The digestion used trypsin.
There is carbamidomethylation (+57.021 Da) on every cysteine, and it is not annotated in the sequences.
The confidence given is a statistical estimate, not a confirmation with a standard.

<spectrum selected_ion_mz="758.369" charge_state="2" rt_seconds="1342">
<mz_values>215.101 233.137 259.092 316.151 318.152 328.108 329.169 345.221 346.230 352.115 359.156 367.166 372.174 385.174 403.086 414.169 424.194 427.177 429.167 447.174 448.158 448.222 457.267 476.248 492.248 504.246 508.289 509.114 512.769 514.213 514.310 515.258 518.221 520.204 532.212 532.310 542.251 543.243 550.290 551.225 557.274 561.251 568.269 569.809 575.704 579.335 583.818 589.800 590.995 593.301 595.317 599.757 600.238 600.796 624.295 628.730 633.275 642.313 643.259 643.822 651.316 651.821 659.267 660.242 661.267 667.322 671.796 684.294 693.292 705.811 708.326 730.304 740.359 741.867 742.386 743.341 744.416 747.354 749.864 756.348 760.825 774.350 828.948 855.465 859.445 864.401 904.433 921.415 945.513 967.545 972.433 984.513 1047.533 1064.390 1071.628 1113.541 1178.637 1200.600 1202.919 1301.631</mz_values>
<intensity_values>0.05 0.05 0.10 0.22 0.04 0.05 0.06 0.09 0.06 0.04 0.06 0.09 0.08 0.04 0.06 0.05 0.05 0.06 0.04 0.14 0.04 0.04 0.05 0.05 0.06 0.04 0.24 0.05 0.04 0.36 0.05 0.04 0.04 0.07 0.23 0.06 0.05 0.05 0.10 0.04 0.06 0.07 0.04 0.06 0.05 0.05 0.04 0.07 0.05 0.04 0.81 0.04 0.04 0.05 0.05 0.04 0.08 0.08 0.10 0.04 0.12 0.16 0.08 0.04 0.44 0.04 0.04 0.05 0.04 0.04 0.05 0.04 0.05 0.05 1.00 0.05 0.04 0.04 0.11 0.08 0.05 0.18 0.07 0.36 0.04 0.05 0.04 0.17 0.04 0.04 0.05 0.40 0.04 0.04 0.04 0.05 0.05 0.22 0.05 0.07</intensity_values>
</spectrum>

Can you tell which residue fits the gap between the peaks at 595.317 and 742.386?
They sit 147.069 apart, and that matches phenylalanine (F) (residue mass 147.068).

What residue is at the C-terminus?
R, that is, arginine.

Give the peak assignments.
y_3 345.22
y_4 508.29
y_5 595.32
y_6 742.39
y_7 855.47
y_8 984.51
y_9 1113.54
y_9^2+ 557.27
y_10 1200.60
y_10^2+ 600.80
y_11 1301.63
y_11^2+ 651.32
b_2 215.10
b_3 316.15
b_6 661.27
b_7 774.35
b_8 921.42
y_11-H2O^2+ 642.31
b_4-H2O 385.17
b_5-H2O 514.21
b_6-H2O 643.26
b_7-H2O 756.35
prec-NH3^2+ 749.86
int EE 259.09
int EEL 372.17
int TSEE 447.17
y_11^2+ isotope 651.82

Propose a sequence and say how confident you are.
- DVTSEELFSYLGR: confident

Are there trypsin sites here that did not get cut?
No missed cleavages.

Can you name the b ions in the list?
b2, b3, b6, b7 and b8.

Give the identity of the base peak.
The ion y_6 gives the peak at m/z 742.386; it corresponds to the last 6 residues (FSYLGR), charge 1+.

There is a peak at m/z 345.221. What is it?
The peak at m/z 345.221 comes from y_3, that is, the last 3 residues (LGR), charge 1+.